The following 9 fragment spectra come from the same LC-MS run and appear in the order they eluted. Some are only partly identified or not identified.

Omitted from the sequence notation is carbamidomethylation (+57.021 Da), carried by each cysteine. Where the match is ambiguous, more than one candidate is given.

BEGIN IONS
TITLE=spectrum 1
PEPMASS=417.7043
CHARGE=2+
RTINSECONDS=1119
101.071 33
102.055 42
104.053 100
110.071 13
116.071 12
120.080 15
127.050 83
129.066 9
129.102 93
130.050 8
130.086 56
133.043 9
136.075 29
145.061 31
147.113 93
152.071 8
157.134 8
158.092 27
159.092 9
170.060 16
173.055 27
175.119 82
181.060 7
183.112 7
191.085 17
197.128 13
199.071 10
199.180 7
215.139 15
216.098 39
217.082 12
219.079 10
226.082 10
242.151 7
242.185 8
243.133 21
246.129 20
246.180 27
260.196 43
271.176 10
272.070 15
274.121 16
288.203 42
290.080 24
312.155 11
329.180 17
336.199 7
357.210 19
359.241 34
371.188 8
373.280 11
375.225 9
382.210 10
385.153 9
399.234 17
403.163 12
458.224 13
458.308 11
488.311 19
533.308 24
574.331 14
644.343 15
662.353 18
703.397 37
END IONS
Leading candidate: GDECILK - high, 90%
Elemental formula: C34H59N9O13S
Marked peaks:
m/z 147.11: y1
m/z 260.20: y2
m/z 373.28: y3
m/z 533.31: y4
m/z 662.35: y5
m/z 173.06: b2
m/z 129.10: y1-H2O
m/z 130.09: y1-NH3
m/z 242.19: y2-H2O
m/z 644.34: y5-H2O
m/z 145.06: a2
m/z 385.15: internal-ECI-H2O
m/z 403.16: internal-ECI
m/z 102.06: immonium E
m/z 133.04: immonium C(cam)

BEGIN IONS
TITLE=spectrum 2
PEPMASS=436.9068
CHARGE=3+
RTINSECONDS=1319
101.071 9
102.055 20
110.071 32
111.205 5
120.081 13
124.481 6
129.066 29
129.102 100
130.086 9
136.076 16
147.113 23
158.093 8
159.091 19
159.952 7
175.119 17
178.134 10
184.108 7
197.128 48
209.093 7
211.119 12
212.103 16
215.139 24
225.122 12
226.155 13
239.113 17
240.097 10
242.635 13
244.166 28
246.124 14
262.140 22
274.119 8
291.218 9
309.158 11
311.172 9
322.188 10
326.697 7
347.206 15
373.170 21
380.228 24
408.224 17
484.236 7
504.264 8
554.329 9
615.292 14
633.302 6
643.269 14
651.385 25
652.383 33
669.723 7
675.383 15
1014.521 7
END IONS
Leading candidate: QQSWKPPNVPK - high, 90%
Elemental formula: C60H93N17O16
Marked peaks:
m/z 147.11: y1
m/z 244.17: y2
m/z 554.33: y5
m/z 651.39: y6
m/z 129.10: y1-H2O
m/z 130.09: y1-NH3
m/z 226.16: y2-H2O
m/z 239.11: b2-H2O
m/z 240.10: b2-NH3
m/z 101.07: a1
m/z 159.09: immonium W

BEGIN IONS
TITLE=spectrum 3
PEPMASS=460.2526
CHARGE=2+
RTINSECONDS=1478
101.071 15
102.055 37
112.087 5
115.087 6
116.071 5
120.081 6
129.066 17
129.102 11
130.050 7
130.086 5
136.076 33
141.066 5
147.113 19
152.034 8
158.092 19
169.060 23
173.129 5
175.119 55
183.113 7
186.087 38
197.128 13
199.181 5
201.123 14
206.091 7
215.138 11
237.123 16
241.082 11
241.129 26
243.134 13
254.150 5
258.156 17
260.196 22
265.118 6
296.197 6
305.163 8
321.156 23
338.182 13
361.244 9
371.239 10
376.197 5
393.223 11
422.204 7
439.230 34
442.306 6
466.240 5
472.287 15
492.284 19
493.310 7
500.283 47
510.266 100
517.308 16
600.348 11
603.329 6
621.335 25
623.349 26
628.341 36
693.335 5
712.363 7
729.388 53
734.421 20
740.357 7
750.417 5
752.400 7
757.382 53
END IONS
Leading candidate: GQIEVAFR - high, 90%
Elemental formula: C41H66N12O12
Marked peaks:
m/z 175.12: y1
m/z 393.22: y3
m/z 621.34: y5
m/z 734.42: y6
m/z 186.09: b2
m/z 305.16: y2-NH3
m/z 376.20: y3-NH3
m/z 603.33: y5-H2O
m/z 169.06: b2-NH3
m/z 158.09: a2
m/z 101.07: immonium Q
m/z 102.06: immonium E
m/z 112.09: immonium R-NH3
m/z 120.08: immonium F
Looks chimeric with: TRLEQEIATYR (3+), giving b2 258.16, y2 338.18, b3 371.24, y3 439.23, b4 500.28, y4 510.27, y5 623.35, b5 628.34, b6 757.38

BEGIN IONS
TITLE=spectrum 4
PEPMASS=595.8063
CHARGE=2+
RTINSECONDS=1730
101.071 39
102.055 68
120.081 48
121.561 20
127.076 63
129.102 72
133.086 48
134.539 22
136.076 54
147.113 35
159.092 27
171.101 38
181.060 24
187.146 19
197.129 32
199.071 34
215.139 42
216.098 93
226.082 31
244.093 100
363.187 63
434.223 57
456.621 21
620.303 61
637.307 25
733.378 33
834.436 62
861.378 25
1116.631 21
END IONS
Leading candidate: NEITIWASEK - very high, 99%
Elemental formula: C53H83N13O18
Marked peaks:
m/z 147.11: y1
m/z 363.19: y3
m/z 434.22: y4
m/z 620.30: y5
m/z 834.44: y7
m/z 244.09: b2
m/z 129.10: y1-H2O
m/z 226.08: b2-H2O
m/z 216.10: a2
m/z 187.15: internal-IT-CO
m/z 197.13: internal-IT-H2O
m/z 215.14: internal-IT
m/z 102.06: immonium E
m/z 159.09: immonium W

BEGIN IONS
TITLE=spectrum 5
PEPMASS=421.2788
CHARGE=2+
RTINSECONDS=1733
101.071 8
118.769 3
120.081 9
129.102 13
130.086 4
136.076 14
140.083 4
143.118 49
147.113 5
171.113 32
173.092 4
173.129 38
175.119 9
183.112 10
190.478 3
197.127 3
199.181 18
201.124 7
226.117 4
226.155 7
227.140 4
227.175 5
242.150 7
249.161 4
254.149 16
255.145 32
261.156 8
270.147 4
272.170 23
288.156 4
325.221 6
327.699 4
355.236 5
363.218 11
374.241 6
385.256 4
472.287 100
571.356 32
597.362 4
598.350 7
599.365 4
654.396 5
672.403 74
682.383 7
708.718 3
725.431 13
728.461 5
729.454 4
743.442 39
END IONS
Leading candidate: LLQLLNK - moderate, 80%
Marked peaks:
m/z 147.11: y1
m/z 261.16: y2
m/z 374.24: y3
m/z 728.46: y6
m/z 227.18: b2
m/z 355.24: b3
m/z 129.10: y1-H2O
m/z 130.09: y1-NH3
m/z 598.35: y5-NH3
m/z 199.18: a2
m/z 101.07: immonium Q
Looks chimeric with: VATVSLPR (2+), giving b2 171.11, y1 175.12, y2 272.17, y3 385.26, y4 472.29, y5 571.36, y6 672.40, y7 743.44

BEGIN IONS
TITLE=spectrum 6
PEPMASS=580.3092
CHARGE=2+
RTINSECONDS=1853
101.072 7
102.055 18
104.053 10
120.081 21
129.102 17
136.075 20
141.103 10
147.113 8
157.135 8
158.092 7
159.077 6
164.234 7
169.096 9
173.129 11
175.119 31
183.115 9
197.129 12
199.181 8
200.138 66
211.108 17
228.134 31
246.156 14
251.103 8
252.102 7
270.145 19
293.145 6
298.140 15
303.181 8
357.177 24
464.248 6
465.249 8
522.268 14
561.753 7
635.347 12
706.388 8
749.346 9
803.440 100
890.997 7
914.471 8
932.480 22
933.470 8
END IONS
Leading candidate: NLEPAIFEAR - very high, 99%
Elemental formula: C52H82N14O16
Marked peaks:
m/z 175.12: y1
m/z 246.16: y2
m/z 522.27: y4
m/z 635.35: y5
m/z 706.39: y6
m/z 803.44: y7
m/z 932.48: y8
m/z 228.13: b2
m/z 357.18: b3
m/z 158.09: y1-NH3
m/z 211.11: b2-NH3
m/z 200.14: a2
m/z 141.10: internal-PA-CO
m/z 169.10: internal-PA
m/z 298.14: internal-EPA
m/z 102.06: immonium E
m/z 120.08: immonium F

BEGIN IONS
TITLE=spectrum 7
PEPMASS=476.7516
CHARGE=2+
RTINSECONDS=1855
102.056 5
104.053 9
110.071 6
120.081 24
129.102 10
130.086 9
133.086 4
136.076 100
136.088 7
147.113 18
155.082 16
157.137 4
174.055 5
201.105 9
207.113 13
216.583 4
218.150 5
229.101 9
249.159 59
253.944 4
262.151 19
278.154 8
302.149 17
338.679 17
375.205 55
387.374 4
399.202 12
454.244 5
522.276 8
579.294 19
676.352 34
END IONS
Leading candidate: YLPGFPMK - very high, 99%
Elemental formula: C47H69N9O10S
Marked peaks:
m/z 147.11: y1
m/z 278.15: y2
m/z 375.21: y3
m/z 522.28: y4
m/z 579.29: y5
m/z 676.35: y6
m/z 338.68: y6 2+
m/z 129.10: y1-H2O
m/z 130.09: y1-NH3
m/z 249.16: a2
m/z 155.08: internal-PG
m/z 201.11: internal-PM-CO
m/z 229.10: internal-PM
m/z 302.15: internal-PGF
m/z 399.20: internal-PGFP
m/z 104.05: immonium M
m/z 120.08: immonium F
m/z 136.08: immonium Y

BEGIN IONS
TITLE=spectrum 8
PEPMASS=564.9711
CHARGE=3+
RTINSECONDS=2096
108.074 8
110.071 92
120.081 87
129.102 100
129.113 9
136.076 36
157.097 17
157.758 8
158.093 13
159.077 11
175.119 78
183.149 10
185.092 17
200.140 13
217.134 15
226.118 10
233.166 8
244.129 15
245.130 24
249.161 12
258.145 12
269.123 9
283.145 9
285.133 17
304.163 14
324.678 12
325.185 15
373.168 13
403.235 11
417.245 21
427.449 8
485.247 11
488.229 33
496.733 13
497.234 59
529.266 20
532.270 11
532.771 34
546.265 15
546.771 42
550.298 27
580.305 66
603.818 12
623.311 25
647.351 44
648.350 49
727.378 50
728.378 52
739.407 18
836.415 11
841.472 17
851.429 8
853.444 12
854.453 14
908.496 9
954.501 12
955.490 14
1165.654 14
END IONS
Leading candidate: GVDKEPLNLFYIER - very high, 99%
Elemental formula: C78H121N19O23
Marked peaks:
m/z 175.12: y1
m/z 304.16: y2
m/z 417.25: y3
m/z 580.31: y4
m/z 727.38: y5
m/z 954.50: y7
m/z 647.35: y10 2+
m/z 157.10: b2
m/z 529.27: b5
m/z 739.41: b7
m/z 853.44: b8
m/z 158.09: y1-NH3
m/z 836.42: b8-NH3
m/z 129.10: a2
m/z 244.13: a3
m/z 258.15: internal-KE
m/z 325.19: internal-PLN
m/z 120.08: immonium F
m/z 129.11: immonium R
m/z 136.08: immonium Y

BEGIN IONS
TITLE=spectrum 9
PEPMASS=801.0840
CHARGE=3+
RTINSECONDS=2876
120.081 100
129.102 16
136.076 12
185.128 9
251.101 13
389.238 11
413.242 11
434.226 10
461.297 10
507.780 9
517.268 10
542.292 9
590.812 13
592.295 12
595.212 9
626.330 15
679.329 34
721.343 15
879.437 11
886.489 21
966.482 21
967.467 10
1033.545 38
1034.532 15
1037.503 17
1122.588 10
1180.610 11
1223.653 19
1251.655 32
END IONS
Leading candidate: NYIRPEIFFALASSLSSASAEK - high, 90%
Elemental formula: C109H169N27O34
Marked peaks:
m/z 434.23: y4
m/z 592.30: y6
m/z 679.33: y7
m/z 879.44: y9
m/z 966.48: y10
m/z 1037.50: y11
m/z 886.49: b7
m/z 1033.55: b8
m/z 517.27: b8 2+
m/z 1180.61: b9
m/z 590.81: b9 2+
m/z 1251.66: b10
m/z 626.33: b10 2+
m/z 129.10: y1-H2O
m/z 1223.65: a10
m/z 185.13: internal-AL
m/z 120.08: immonium F
m/z 136.08: immonium Y

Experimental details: The sample was digested using trypsin. Spectra were recorded on Orbitrap Exploris 240 using HCD fragmentation.